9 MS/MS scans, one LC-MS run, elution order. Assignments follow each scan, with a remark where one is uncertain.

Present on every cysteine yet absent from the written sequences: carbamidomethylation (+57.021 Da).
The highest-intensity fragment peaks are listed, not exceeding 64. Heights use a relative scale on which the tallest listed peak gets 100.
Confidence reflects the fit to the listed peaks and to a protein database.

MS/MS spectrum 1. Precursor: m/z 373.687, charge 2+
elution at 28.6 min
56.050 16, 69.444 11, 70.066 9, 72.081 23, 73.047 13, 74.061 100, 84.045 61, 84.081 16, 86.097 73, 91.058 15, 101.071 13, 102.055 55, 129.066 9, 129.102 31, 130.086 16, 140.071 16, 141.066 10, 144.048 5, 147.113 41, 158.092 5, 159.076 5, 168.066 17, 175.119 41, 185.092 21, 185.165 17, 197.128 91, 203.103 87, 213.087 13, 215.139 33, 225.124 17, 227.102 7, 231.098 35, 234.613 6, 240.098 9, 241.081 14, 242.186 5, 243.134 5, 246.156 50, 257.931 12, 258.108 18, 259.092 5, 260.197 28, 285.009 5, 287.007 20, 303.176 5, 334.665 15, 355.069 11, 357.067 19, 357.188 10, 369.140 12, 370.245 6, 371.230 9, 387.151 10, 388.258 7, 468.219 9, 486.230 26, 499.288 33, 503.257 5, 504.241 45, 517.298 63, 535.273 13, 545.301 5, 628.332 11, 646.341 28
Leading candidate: none found

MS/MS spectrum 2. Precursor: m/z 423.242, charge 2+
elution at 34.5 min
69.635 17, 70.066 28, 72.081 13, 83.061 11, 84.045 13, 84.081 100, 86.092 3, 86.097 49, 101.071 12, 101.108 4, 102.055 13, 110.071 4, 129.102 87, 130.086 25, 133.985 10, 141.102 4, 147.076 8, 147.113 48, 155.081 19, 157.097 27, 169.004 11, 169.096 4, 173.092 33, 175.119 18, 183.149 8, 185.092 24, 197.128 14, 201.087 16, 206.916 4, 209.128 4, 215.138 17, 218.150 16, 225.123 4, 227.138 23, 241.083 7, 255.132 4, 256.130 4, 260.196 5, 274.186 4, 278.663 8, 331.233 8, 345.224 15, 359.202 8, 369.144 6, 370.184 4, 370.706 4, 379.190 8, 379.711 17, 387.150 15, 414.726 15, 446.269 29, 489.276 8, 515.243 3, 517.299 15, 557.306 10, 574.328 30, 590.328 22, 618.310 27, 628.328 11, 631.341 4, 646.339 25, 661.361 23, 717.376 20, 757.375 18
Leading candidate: KVGDDIAK, very likely
Modified residues: none | Matched intensity: 42% | Order taken from the database: G3-D5
Interpreted peaks: 72.081 = immonium V, 84.081 = immonium K-NH3, 86.097 = immonium L/I, 101.108 = a1, 129.102 = y1-H2O, 130.086 = y1-NH3, 147.113 = y1, 218.150 = y2, 331.233 = y3, 387.150 = internal VGDD, 414.726 = p-NH3++, 515.243 = b5, 618.310 = y6, 628.328 = b6, 717.376 = y7

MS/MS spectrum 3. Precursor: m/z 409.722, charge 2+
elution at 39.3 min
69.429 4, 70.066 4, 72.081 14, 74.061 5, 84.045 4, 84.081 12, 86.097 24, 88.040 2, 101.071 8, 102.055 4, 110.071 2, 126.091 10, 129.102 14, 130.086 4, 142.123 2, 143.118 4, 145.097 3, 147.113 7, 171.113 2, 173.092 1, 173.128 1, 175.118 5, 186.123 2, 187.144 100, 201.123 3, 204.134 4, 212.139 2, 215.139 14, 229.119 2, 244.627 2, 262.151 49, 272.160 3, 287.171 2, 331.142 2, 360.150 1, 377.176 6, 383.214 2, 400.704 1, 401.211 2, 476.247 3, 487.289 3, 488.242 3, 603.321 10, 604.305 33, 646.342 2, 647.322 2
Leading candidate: TLQVDSR, likely
Interpreted peaks: 72.081 = immonium V, 74.061 = a1, 84.045 = immonium Q-NH3, 86.097 = immonium L/I, 88.040 = immonium D, 101.071 = immonium Q, 175.118 = y1, 187.144 = a2, 215.139 = b2, 262.151 = y2, 360.150 = y3-NH3, 377.176 = y3, 401.211 = p-NH3++, 476.247 = y4, 604.305 = y5

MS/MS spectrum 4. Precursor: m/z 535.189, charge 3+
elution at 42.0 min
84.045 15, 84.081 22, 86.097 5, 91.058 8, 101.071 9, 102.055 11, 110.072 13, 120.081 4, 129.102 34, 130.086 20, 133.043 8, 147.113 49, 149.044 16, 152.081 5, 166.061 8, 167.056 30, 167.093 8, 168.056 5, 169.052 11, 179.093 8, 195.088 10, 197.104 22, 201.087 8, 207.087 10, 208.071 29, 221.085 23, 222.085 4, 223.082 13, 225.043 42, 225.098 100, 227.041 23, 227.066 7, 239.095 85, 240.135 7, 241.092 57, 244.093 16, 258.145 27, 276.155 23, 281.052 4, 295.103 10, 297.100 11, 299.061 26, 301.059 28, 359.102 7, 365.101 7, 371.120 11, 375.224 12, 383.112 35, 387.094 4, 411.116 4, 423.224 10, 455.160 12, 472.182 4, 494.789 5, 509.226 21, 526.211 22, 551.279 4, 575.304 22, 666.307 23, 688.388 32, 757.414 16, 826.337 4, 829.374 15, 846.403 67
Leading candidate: none found

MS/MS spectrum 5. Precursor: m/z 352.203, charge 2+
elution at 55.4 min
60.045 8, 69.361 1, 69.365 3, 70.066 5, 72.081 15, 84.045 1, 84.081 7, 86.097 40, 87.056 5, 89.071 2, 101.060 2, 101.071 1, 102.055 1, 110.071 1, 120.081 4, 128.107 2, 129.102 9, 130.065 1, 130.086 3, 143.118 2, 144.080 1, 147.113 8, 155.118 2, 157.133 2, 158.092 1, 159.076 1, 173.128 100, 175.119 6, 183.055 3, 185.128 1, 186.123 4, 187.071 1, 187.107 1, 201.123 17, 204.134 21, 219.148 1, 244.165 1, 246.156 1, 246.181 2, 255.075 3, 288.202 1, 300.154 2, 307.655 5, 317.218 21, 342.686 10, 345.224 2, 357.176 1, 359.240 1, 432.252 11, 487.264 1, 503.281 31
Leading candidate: no reliable match

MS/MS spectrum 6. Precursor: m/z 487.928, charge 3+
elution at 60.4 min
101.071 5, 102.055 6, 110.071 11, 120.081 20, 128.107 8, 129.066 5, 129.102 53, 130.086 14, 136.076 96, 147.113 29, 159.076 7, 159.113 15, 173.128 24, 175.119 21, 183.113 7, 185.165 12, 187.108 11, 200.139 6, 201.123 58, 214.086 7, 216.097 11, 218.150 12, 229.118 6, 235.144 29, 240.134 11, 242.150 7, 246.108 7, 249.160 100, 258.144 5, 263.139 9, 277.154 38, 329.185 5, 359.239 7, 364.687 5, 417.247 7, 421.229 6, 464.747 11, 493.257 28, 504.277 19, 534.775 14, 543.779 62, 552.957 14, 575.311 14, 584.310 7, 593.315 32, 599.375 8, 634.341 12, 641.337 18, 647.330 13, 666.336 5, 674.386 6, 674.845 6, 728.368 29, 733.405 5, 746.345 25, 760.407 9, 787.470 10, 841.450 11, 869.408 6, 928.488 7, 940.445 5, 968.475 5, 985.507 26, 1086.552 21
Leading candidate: IYVTGSLSHSAQAK, near certain
Modified residues: none | Matched intensity: 74% | Protein's organism: Mus musculus | Order taken from the database: A11-Q12
Interpreted peaks: 101.071 = immonium Q, 110.071 = immonium H, 129.102 = y1-H2O, 130.086 = y1-NH3, 136.076 = immonium Y, 147.113 = y1, 159.076 = internal TG, 200.139 = y2-H2O, 201.123 = y2-NH3, 218.150 = y2, 235.144 = internal YV-CO, 240.134 = internal VTG-H2O, 246.108 = internal TGS, 249.160 = a2, 258.144 = internal VTG, 263.139 = internal YV, 277.154 = b2, 329.185 = y3-NH3, 364.687 = y7++, 417.247 = y4, 421.229 = y8++, 464.747 = y9++, 493.257 = y10++, 504.277 = y5, 534.775 = y11-H2O++, 543.779 = y11++, 584.310 = y12-H2O++, 593.315 = y12++, 641.337 = y6, 666.336 = y13-NH3++, 674.845 = y13++, 728.368 = y7, 841.450 = y8, 928.488 = y9, 968.475 = y10-NH3, 985.507 = y10, 1086.552 = y11

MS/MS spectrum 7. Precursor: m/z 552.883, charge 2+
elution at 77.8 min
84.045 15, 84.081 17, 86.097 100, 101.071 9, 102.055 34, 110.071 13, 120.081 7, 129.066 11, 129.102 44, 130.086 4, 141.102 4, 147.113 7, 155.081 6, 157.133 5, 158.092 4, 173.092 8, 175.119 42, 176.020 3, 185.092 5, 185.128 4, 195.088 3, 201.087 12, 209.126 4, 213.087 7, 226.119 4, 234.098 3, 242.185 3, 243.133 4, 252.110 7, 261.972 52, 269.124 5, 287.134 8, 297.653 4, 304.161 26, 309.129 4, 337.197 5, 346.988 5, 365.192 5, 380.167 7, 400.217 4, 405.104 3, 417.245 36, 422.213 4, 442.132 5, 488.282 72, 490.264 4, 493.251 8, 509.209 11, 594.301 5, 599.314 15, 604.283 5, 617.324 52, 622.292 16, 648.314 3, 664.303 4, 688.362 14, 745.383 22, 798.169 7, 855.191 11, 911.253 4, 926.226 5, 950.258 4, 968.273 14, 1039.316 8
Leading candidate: none found

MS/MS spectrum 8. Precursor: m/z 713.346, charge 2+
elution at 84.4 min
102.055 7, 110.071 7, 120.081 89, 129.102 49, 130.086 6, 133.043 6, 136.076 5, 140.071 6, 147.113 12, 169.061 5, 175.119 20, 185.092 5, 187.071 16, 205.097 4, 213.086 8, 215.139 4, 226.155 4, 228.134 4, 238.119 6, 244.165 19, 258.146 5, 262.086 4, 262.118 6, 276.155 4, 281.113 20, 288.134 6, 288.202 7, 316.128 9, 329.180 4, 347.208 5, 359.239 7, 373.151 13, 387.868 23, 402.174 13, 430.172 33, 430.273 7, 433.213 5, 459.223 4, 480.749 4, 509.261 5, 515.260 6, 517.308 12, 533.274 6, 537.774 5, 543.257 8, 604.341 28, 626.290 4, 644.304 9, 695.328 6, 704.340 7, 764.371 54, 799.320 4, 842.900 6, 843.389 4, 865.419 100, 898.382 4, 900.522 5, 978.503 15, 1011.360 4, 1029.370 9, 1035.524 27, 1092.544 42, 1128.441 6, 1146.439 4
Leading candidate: EGFGGLTCSSAAIR, near certain
Modified residues: only the fixed ones | Matched intensity: 67% | Protein's organism: Mus musculus | Order taken from the database: E1-G2
Interpreted peaks: 102.055 = a1, 120.081 = immonium F, 133.043 = immonium C(cam), 169.061 = b2-H2O, 175.119 = y1, 187.071 = b2, 205.097 = internal GF, 215.139 = internal LT, 228.134 = internal GGL, 262.086 = internal TC, 262.118 = internal GFG, 288.202 = y2, 316.128 = b3-H2O, 329.180 = internal GGLT, 359.239 = y3, 373.151 = b4-H2O, 430.172 = b5-H2O, 430.273 = y4, 433.213 = y8++, 480.749 = y9-H2O++, 509.261 = y10-H2O++, 517.308 = y5, 537.774 = y11-H2O++, 543.257 = b6-H2O, 604.341 = y6, 644.304 = b7-H2O, 704.340 = p-H2O++, 764.371 = y7, 865.419 = y8, 978.503 = y9, 1035.524 = y10, 1092.544 = y11

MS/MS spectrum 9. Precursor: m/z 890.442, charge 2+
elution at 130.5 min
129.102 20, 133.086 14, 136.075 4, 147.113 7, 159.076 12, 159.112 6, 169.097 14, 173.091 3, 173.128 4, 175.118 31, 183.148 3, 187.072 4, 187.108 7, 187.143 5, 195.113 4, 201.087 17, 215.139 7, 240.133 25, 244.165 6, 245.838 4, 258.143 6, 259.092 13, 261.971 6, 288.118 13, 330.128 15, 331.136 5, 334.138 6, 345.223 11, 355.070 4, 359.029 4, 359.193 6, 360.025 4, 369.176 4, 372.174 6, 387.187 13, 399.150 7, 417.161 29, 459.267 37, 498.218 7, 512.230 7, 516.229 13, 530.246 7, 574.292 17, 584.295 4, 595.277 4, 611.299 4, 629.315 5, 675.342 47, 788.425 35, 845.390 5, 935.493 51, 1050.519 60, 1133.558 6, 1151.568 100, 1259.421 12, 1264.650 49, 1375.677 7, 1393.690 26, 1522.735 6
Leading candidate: no confident match

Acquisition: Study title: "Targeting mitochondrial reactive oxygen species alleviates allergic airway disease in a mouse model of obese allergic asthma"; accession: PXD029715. Species in the dataset: Bos taurus and Mus musculus. The sample: material: lung tissue; extract: DCP-Bio1 pull-down of cysteine-sulfenylated proteins. The proteins had been digested by trypsin. Acquisition was done on Q Exactive Plus.